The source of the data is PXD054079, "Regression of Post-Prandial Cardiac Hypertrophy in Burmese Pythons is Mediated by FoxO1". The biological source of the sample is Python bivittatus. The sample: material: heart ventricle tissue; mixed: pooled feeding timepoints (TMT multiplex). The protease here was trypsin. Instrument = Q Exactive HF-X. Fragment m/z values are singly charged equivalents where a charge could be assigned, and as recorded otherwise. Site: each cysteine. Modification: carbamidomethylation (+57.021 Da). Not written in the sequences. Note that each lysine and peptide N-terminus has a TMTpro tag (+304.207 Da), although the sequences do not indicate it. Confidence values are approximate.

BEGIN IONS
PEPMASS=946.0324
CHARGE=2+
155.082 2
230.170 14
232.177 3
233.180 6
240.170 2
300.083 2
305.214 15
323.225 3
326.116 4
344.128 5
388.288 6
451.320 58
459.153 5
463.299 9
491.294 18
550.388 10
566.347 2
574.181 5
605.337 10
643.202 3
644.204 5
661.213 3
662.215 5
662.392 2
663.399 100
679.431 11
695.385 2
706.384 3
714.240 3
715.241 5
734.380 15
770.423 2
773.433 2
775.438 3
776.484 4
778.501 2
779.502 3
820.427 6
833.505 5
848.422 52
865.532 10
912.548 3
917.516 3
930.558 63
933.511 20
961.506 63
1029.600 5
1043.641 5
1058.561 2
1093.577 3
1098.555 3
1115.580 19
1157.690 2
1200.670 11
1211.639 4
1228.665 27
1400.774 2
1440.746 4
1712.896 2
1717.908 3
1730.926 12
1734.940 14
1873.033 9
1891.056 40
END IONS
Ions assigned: y1 at 451.320 | y2 at 566.347 | y3 at 663.399 | y4 at 776.484 | y5 at 833.505 | y6 at 930.558 | y7 at 1043.641 | y8 at 1157.690 | y10 at 1400.774 | b1 at 491.294 | b2 at 605.337 | b3 at 734.380 | b4 at 848.422 | b5 at 961.506 | b6 at 1058.561 | b7 at 1115.580 | b8 at 1228.665 | b10 at 1440.746 | y6-H2O at 912.548 | b7-NH3 at 1098.555 | b8-NH3 at 1211.639 | a1 at 463.299 | a3 at 706.384 | a4 at 820.427 | a5 at 933.511 | a8 at 1200.670 | p at 1891.056 | internal PG at 155.082 | intact tag at 305.214
Matches:
  WNENLPGIPDK: near certain
Modifications: only the fixed ones
Intensity explained: 76%
Bond coverage: 10 of 10
Protein's organism: Python bivittatus
Precursor neutral mass: 1890.050 Da